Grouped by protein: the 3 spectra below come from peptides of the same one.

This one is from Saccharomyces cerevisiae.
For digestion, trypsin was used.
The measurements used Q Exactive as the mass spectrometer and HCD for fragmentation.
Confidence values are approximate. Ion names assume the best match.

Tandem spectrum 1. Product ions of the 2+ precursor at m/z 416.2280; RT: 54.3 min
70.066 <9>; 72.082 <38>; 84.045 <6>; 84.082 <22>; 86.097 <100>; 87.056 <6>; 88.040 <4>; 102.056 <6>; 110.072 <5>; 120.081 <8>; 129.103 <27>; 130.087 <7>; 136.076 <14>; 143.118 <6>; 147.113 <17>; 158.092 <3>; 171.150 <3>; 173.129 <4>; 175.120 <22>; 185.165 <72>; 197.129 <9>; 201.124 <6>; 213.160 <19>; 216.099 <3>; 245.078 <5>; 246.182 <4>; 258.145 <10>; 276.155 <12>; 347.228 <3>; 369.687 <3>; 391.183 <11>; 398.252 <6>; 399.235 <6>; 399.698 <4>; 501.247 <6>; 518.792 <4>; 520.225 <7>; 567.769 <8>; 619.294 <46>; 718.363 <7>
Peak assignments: 147.113 y1+, 276.155 y2+, 391.183 y3+, 520.225 y4+, 619.294 y5+, 718.363 y6+, 213.160 b2+, 129.103 y1-H2O+, 130.087 y1-NH3+, 258.145 y2-H2O+, 185.165 a2+, 245.078 internal ED, 72.082 immonium V, 84.045 immonium E-H2O, 84.082 immonium K-NH3, 86.097 immonium L/I, 88.040 immonium D, 102.056 immonium E
Match: LVVEDEK [99%]

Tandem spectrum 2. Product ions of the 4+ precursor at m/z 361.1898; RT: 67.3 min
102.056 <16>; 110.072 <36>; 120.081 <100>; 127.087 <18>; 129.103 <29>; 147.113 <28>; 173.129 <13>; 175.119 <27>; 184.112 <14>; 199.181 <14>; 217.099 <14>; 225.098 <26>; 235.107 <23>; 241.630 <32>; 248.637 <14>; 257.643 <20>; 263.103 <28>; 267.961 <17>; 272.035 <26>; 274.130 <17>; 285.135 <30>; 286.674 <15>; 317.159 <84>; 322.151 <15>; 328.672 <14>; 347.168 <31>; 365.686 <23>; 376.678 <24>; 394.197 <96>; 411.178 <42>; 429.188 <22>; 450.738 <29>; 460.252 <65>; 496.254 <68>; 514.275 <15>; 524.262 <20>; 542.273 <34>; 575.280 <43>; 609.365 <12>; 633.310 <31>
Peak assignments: 175.119 y1+, 496.254 y4+, 633.310 y5+, 317.159 y5++, 365.686 y6++, 394.197 y7++, 450.738 y8++, 285.135 b2+, 429.188 b4+, 542.273 b5+, 411.178 b4-H2O+, 524.262 b5-H2O+, 514.275 a5+, 110.072 immonium H, 120.081 immonium F
Match: FHGSLIGPHGTYR [99%]

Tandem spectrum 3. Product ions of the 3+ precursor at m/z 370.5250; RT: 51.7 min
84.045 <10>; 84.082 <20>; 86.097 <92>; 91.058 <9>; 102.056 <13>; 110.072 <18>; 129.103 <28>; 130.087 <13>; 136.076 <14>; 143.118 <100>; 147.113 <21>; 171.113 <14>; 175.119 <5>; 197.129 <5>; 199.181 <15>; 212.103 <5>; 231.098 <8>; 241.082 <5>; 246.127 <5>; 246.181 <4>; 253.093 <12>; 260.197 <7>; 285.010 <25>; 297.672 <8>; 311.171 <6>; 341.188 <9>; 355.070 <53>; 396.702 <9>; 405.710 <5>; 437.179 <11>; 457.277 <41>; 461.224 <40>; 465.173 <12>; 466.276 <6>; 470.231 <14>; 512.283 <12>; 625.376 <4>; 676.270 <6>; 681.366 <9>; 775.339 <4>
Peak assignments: 147.113 y1+, 246.181 y2+, 457.277 y4+, 297.672 y5++, 681.366 y6+, 341.188 y6++, 405.710 y7++, 470.231 y8++, 171.113 b2+, 129.103 y1-H2O+, 130.087 y1-NH3+, 396.702 y7-H2O++, 461.224 y8-H2O++, 143.118 a2+, 212.103 internal PN, 311.171 internal PNV, 84.045 immonium E-H2O, 84.082 immonium K-NH3, 86.097 immonium L/I, 102.056 immonium E, 110.072 immonium H
Match: GLEESHPNVK [99%]

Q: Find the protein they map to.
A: Protein SCP160 (SCP160, P06105).

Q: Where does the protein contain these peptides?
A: LVVEDEK (264-270), GLEESHPNVK (422-431), FHGSLIGPHGTYR (723-735).

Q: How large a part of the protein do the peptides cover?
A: Covered: 30 of 1222 residues = 2%.